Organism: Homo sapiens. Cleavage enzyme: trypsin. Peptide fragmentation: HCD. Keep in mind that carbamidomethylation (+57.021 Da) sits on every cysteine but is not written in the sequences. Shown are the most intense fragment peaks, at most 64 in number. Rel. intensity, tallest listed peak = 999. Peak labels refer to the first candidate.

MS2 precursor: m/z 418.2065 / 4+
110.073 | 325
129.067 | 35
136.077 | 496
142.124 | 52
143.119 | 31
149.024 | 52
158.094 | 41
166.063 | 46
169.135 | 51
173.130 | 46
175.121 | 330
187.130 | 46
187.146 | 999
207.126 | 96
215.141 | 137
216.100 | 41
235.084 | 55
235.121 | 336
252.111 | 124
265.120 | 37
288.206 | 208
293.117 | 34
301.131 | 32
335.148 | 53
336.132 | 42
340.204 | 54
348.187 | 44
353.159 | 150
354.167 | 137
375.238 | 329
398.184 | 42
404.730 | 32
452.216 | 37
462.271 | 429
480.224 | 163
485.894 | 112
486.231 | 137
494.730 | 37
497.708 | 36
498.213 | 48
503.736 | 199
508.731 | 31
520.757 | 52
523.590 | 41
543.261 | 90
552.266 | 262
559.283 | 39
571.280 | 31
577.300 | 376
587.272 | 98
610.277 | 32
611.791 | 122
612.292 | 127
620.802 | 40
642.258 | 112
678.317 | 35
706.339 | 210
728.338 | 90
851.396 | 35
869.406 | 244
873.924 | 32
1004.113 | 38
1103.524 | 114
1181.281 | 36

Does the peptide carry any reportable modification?
Negative.

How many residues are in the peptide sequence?
14 residues.

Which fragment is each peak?
110.073 (imm H) | 136.077 (imm Y) | 158.094 (y1-NH3+) | 175.121 (y1+) | 187.146 (a2+) | 207.126 (int HP-CO) | 215.141 (b2+) | 216.100 (int TN) | 235.121 (int HP) | 252.111 (int NH) | 265.120 (int YE-CO) | 288.206 (y2+) | 293.117 (int YE) | 301.131 (int HY) | 335.148 (int TNH-H2O) | 353.159 (int TNH) | 375.238 (y3+) | 398.184 (int PHY) | 452.216 (y11+++) | 462.271 (y4+) | 485.894 (y12+++) | 486.231 (y12+++ iso1) | 494.730 (y8-H2O++) | 503.736 (y8++) | 523.590 (y13+++) | 543.261 (y9-H2O++) | 552.266 (y9++) | 559.283 (y5-H2O+) | 577.300 (y5+) | 611.791 (y10-H2O++) | 612.292 (y10-H2O++ iso1) | 620.802 (y10++) | 642.258 (int PHYED) | 706.339 (y6+) | 728.338 (y12++) | 851.396 (y7-H2O+) | 869.406 (y7+) | 1103.524 (y9+)

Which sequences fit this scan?
TLTNHPHYEDSSLR, probability 99%

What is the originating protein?
Protein C-mannosyl-transferase DPY19L3 (DPY19L3, Q6ZPD9), residues 592 to 605.

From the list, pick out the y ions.
y1, y2, y3, y4, y5, y6, y7, y8, y9, y10, y11, y12 and y13.

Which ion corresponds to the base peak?
You are looking at a2+ at m/z 187.146, which corresponds to the first 2 residues (TL), charge 1+, minus CO.

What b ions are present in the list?
b2.